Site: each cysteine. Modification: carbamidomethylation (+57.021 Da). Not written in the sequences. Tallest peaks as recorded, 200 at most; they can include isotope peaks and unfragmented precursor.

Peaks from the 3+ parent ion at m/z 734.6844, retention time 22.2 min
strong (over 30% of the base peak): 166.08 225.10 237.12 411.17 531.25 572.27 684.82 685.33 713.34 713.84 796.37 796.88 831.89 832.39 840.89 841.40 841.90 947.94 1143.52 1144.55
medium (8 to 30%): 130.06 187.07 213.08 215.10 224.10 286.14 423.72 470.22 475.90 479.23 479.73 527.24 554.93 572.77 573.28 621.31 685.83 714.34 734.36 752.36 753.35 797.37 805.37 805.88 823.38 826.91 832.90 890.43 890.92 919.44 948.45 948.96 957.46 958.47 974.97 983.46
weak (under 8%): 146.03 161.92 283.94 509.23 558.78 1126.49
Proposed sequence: HSWPIAHQWPQGPSAVDAAF (firm)
Modifications: none; Theoretical neutral mass: 2201.0443 Da; Mass error: -5.9 ppm; Cleavages seen: 13 of 19; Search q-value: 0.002; Neutral mass: 2201.031 Da
Assigned peaks: 166.08 (y1); 713.34 (b12++); 684.82 (b11++); 713.84 (b12++ 13C); 796.37 (b14-H2O++); 685.33 (b11++ 13C); 840.89 (b15++); 947.94 (b17++); 841.40 (b15++ 13C); 796.88 (b14-H2O++ 13C); 1143.52 (b9); 831.89 (b15-H2O++); 832.39 (b15-H2O++ 13C); 237.12 (y2); 572.27 (b9++); 225.10 (b2); 841.90 (b15++ 13C2); 411.17 (b3); 572.77 (b9++ 13C); 479.23 (b8++); 948.45 (b17++ 13C); 890.43 (b16++); 957.46 (b8); 479.73 (b8++ 13C); 983.46 (b18++); 621.31 (b5); 286.14 (int. AVD); 470.22 (b8-H2O++); 215.10 (int. VD); 832.90 (b15-H2O++ 13C2); 948.96 (b17++ 13C2); 685.83 (b11++ 13C2); 714.34 (b12++ 13C2); 187.07 (int. DA); 805.37 (b14++); 753.35 (b13-NH3++); 573.28 (b9++ 13C2)

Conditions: The protein sample was treated with chymotrypsin for digestion. Fragmentation: HCD; instrument: Q Exactive.